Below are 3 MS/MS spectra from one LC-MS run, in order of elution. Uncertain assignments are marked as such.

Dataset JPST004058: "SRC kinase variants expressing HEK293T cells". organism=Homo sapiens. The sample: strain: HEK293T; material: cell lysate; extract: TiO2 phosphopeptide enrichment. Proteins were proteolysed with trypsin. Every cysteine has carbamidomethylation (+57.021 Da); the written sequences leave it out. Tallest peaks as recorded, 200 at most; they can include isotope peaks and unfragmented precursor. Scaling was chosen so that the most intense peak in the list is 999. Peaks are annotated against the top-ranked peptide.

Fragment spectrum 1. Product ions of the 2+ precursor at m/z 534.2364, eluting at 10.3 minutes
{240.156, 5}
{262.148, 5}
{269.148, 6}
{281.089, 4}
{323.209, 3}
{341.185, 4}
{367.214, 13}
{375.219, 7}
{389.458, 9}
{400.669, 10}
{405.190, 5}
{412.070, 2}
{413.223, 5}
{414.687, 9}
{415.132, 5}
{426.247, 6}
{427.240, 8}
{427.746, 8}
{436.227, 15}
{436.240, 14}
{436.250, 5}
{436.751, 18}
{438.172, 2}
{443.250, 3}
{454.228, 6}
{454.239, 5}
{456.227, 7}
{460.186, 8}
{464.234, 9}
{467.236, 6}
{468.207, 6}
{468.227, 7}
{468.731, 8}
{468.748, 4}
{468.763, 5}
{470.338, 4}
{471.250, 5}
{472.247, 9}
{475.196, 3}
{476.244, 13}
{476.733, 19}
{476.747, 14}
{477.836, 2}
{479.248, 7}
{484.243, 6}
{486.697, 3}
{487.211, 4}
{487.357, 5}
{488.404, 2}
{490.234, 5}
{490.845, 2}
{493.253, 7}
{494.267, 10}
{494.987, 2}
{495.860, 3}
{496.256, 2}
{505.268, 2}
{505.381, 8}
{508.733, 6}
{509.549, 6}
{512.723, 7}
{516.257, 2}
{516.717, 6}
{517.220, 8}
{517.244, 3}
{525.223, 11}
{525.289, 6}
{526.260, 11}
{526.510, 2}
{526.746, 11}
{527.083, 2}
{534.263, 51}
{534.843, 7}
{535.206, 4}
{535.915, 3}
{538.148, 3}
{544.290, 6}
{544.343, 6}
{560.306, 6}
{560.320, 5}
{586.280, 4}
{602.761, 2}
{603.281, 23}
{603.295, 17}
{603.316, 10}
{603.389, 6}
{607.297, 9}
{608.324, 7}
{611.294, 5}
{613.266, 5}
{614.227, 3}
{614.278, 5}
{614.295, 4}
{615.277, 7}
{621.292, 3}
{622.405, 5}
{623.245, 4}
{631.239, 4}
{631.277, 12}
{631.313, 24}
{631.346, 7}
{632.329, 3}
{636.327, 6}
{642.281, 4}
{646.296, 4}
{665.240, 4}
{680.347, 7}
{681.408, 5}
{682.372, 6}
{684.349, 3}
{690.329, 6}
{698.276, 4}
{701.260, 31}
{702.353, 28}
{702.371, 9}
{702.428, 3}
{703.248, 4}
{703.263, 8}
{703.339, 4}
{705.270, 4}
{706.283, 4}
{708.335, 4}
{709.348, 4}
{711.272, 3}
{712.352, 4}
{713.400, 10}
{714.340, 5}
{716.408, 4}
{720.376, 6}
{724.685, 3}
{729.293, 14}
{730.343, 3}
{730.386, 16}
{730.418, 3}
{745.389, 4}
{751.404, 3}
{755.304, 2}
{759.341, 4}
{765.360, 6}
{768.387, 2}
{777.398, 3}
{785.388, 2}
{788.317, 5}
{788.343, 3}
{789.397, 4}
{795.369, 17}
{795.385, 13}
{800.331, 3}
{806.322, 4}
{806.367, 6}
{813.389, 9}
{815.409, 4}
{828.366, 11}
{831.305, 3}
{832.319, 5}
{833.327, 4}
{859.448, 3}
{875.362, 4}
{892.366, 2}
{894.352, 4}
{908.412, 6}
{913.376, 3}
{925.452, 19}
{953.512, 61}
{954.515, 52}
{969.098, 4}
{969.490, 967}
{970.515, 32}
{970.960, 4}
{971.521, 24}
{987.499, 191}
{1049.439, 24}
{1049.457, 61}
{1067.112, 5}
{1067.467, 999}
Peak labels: 262.148 -> y2 | 701.260 -> y6 | 800.331 -> y7 | 400.669 -> y7^2 | 367.214 -> b3 | 705.270 -> b6 | 806.322 -> b7 | 516.257 -> y5-H2O | 517.244 -> y5-NH3 | 603.281 -> y6-H3PO4 | 702.353 -> y7-H3PO4 | 436.227 -> b4-H3PO4 | 493.253 -> b5-H3PO4 | 607.297 -> b6-H3PO4 | 708.335 -> b7-H3PO4 | 788.317 -> b7-H2O | 795.369 -> b8-H3PO4 | 438.172 -> b8-H2O^2 | 525.223 -> prec-H2O^2 | 1067.467 -> prec
Sequence: (pyro)-QRVS(ph)GNTSR (toss-up, 50%) / (pyro)-QRVSGNTS(ph)R (long shot, 25%) / (pyro)-QRVSGNT(ph)SR (long shot, 15%)
Positional isomers that this scan does not fully resolve.
Measured neutral mass: 1066.458 Da

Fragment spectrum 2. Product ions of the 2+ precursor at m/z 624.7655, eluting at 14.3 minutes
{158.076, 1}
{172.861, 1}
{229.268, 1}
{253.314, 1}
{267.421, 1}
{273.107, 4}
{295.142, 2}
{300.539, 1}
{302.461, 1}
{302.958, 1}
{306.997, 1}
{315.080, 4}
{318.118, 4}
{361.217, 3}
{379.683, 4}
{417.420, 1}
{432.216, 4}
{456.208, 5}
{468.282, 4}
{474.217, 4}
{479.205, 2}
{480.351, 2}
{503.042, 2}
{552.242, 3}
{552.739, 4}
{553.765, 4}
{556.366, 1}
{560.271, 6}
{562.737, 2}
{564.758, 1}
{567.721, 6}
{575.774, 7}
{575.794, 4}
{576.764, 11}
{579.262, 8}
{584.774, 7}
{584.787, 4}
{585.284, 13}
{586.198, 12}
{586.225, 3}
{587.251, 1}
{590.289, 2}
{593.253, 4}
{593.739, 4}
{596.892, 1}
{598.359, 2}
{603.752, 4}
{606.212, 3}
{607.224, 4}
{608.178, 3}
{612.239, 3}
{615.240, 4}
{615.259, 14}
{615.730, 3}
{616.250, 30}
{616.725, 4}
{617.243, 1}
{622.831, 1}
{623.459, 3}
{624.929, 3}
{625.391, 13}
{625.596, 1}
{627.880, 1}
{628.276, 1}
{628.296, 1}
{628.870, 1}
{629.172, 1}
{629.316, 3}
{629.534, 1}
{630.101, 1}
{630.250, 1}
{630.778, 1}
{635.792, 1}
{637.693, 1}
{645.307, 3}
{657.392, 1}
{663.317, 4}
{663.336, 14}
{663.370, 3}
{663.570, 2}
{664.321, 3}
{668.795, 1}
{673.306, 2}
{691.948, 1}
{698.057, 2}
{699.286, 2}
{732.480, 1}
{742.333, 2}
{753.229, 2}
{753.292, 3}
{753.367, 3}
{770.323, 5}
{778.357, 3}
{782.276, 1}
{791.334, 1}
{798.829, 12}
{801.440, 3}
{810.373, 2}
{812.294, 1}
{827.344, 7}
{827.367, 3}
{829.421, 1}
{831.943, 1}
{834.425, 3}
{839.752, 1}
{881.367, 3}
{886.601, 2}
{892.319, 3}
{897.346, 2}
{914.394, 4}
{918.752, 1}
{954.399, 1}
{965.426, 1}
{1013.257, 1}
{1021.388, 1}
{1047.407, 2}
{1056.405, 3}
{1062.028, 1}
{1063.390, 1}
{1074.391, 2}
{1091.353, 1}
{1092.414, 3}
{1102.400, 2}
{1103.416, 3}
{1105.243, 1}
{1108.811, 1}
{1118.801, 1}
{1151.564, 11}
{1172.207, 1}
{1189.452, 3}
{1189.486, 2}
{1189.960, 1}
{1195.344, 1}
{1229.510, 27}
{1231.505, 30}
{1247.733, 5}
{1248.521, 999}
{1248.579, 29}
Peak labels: 479.205 -> y4 | 663.336 -> y6 | 778.357 -> y7 | 1021.388 -> y8 | 1092.414 -> y9 | 586.198 -> b4 | 699.286 -> b5 | 770.323 -> b6 | 827.344 -> b7 | 914.394 -> b8 | 1074.391 -> b9 | 318.118 -> y2-NH3 | 645.307 -> y6-H2O | 753.292 -> b6-NH3 | 897.346 -> b8-NH3 | 1056.405 -> b9-H2O | 742.333 -> a6 | 575.774 -> prec-H3PO4^2 | 616.250 -> prec-NH3^2 | 1248.521 -> prec
Sequence: RAY(ph)DLAGSCR (toss-up, 60%) / none of these (toss-up, 40%)
Measured neutral mass: 1247.516 Da

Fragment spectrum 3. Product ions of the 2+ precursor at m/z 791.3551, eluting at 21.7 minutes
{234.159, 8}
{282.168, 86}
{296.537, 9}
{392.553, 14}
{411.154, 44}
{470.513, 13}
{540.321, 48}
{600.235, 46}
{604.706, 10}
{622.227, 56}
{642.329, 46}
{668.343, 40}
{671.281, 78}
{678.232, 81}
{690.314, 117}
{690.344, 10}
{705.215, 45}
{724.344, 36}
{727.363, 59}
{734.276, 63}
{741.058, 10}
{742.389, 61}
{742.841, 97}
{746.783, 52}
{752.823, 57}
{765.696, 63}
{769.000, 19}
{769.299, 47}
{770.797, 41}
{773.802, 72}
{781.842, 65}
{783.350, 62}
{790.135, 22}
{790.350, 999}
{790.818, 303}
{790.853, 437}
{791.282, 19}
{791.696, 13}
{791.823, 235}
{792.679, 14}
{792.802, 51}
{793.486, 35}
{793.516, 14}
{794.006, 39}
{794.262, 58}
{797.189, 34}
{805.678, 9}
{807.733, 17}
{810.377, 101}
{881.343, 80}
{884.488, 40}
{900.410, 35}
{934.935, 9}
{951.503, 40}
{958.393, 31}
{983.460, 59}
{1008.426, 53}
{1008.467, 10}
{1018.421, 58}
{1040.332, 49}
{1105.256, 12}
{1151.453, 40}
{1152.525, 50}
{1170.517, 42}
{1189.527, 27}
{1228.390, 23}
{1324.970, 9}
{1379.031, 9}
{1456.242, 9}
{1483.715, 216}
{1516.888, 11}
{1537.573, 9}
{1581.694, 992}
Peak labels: 810.377 -> y8 | 690.314 -> y13^2 | 600.235 -> b5 | 671.281 -> b6 | 884.488 -> y10-H3PO4 | 1581.694 -> prec
Sequence: SDPYHATSGALS(ph)PAK (likely, 75%) / SDPYHATS(ph)GALSPAK (long shot, 15%)
Positional isomers that this scan does not fully resolve.
Measured neutral mass: 1580.696 Da